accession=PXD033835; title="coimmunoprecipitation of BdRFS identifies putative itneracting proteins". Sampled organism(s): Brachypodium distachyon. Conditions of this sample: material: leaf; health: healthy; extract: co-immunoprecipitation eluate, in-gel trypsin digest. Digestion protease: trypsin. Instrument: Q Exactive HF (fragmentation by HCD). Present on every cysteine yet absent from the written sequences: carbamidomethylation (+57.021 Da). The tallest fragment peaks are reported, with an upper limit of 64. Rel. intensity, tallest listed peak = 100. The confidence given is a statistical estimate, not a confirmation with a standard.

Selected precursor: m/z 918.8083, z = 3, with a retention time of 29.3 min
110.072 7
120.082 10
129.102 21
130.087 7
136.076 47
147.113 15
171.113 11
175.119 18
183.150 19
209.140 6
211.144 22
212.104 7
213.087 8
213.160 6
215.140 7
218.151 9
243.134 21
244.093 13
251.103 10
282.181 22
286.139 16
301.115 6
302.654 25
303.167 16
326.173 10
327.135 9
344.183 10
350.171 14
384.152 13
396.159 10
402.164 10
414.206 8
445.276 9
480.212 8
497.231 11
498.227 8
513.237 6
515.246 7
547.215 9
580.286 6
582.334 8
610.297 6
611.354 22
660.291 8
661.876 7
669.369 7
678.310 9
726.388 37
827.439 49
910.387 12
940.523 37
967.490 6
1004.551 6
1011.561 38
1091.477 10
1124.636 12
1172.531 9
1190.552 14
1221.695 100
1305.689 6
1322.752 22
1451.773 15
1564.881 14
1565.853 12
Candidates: {"IGDQTYYSYVLETPLALTGSHNLAK": "very strong"}
PTMs: none | Formula: C125H192N30O40 | Calculated monoisotopic mass: 2753.3912 Da | Precursor mass error: +4.3 ppm | Matched intensity: 82% | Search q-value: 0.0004 | Source protein: PsbP C-terminal domain-containing protein (LOC100845273, I1HSL2) | Organism: Brachypodium distachyon | Neutral mass: 2753.403 Da | Residues whose order the peaks leave open: I1-G2, Y7-Y9, N22-L23
What each peak is: [(110.07, "imm. H"), (129.10, "y(1)-H2O"), (130.09, "y(1)-NH3"), (136.08, "imm. Y"), (147.11, "y(1)"), (171.11, "b(2)"), (183.15, "int. PL-CO"), (211.14, "int. PL"), (213.16, "int. VL"), (215.14, "int. LT"), (218.15, "y(2)"), (243.13, "int. LE"), (244.09, "int. DQ"), (251.10, "int. YS"), (282.18, "int. PLA"), (286.14, "b(3)"), (301.12, "int. GDQ"), (326.17, "int. LET-H2O"), (327.14, "int. YY"), (344.18, "int. LET"), (350.17, "int. SYV"), (402.16, "int. GDQT"), (414.21, "b(4)"), (445.28, "y(4)"), (497.23, "b(5)-H2O"), (498.23, "b(5)-NH3"), (513.24, "int. YSYV"), (515.25, "b(5)"), (582.33, "y(5)"), (611.35, "y(12)++"), (660.29, "b(6)-H2O"), (661.88, "y(13)++"), (669.37, "y(6)"), (678.31, "b(6)"), (726.39, "y(7)"), (827.44, "y(8)"), (910.39, "b(8)-H2O"), (940.52, "y(9)"), (1011.56, "y(10)"), (1091.48, "b(9)"), (1124.64, "y(11)"), (1172.53, "b(10)-H2O"), (1190.55, "b(10)"), (1221.70, "y(12)"), (1322.75, "y(13)"), (1451.77, "y(14)"), (1564.88, "y(15)")]